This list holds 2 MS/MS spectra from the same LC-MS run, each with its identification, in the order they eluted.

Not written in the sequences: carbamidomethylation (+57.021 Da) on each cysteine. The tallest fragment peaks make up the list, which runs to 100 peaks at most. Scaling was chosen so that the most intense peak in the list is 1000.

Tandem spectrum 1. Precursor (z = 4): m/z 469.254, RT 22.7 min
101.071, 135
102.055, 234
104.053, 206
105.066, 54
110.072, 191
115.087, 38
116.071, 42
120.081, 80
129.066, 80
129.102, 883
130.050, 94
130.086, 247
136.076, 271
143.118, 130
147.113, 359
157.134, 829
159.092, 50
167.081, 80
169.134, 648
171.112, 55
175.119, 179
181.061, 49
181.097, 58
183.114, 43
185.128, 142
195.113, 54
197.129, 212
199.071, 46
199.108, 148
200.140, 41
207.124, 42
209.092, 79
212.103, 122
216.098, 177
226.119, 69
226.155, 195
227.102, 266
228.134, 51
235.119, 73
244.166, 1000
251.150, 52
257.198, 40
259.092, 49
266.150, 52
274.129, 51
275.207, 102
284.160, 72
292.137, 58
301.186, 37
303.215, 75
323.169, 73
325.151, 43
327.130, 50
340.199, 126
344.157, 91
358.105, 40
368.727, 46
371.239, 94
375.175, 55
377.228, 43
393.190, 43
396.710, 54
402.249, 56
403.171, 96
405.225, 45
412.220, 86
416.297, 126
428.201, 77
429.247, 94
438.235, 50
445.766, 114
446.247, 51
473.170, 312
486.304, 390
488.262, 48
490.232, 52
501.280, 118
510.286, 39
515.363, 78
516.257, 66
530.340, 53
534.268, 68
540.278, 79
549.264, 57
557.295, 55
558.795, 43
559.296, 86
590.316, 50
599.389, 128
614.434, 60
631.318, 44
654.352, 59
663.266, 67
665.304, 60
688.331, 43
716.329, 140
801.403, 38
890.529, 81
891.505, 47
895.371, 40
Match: AIPVSQQMEGPHLPNKK
Est. probability: 0.99
Interpreted peaks:
* 101.071 = imm Q
* 102.055 = imm E
* 104.053 = imm M
* 110.072 = imm H
* 129.102 = y(1)-H2O
* 130.086 = y(1)-NH3
* 147.113 = y(1)
* 157.134 = a(2)
* 185.128 = b(2)
* 257.198 = y(2)-H2O
* 266.150 = int(PVS-H2O)
* 275.207 = y(2)
* 284.160 = int(PVS)
* 340.199 = int(PNK)
* 344.157 = int(SQQ)
* 368.727 = y(6)^2
* 371.239 = y(3)-H2O
* 405.225 = int(GPHL)
* 412.220 = int(PVSQ)
* 445.766 = y(8)^2
* 486.304 = y(4)
* 501.280 = y(9)-H2O^2
* 510.286 = y(9)^2
* 540.278 = int(PVSQQ)
* 559.296 = int(PHLPN)
* 599.389 = y(5)
* 631.318 = y(11)-NH3^2
* 890.529 = y(8)

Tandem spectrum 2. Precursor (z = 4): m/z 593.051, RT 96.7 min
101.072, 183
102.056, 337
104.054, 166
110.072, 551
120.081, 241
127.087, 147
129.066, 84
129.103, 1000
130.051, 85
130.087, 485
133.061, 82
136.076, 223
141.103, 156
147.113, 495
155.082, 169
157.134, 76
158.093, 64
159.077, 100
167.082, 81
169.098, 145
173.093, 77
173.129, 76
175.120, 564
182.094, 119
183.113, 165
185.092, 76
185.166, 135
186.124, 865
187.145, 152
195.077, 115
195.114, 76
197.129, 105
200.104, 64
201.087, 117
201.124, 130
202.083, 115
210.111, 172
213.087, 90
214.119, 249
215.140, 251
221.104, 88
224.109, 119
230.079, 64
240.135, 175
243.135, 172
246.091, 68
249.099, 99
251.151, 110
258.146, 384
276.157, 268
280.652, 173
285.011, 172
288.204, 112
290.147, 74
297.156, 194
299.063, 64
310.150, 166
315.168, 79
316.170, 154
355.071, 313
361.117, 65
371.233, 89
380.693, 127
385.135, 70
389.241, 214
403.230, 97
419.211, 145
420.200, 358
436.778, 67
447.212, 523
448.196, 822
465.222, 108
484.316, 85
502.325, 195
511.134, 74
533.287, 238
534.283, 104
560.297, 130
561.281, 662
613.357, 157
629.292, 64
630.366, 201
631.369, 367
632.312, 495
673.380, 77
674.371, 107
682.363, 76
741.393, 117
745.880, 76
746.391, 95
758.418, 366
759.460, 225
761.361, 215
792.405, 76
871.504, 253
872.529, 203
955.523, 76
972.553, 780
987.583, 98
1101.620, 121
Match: QAQHLAETGSNMNDLKELLEK
Est. probability: 0.99
Interpreted peaks:
* 101.072 = a(1)
* 102.056 = imm E
* 104.054 = imm M
* 110.072 = imm H
* 129.103 = y(1)-H2O
* 130.087 = y(1)-NH3
* 147.113 = y(1)
* 159.077 = int(TG)
* 173.093 = int(AE-CO)
* 182.094 = b(2)-H2O
* 200.104 = b(2)
* 201.087 = int(AE)
* 202.083 = int(SN)
* 215.140 = int(EL-CO)
* 224.109 = b(4)-H2O^2
* 230.079 = int(ND)
* 243.135 = int(EL)
* 246.091 = int(NM)
* 251.151 = int(HL)
* 258.146 = y(2)-H2O
* 276.157 = y(2)
* 280.652 = b(5)-H2O^2
* 310.150 = b(3)-H2O
* 316.170 = b(6)-H2O^2
* 361.117 = int(MND)
* 371.233 = y(3)-H2O
* 380.693 = b(7)-H2O^2
* 389.241 = y(3)
* 436.778 = y(7)^2
* 447.212 = b(4)-H2O
* 448.196 = b(4)-NH3
* 465.222 = b(4)
* 484.316 = y(4)-H2O
* 502.325 = y(4)
* 560.297 = b(5)-H2O
* 561.281 = b(5)-NH3
* 613.357 = y(5)-H2O
* 631.369 = y(5)
* 632.312 = b(6)-NH3
* 745.880 = y(13)^2
* 759.460 = y(6)
* 761.361 = b(7)-NH3
* 987.583 = y(8)
* 1101.620 = y(9)

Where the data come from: Source species: Homo sapiens. Experimental condition: material: primary fibroblasts; treatment: untreated control; extract: nuclear protein fraction; method: LC-MS/MS Q Exactive, data-dependent, label-free. Proteins were proteolysed with trypsin. Spectra were acquired by HCD fragmentation.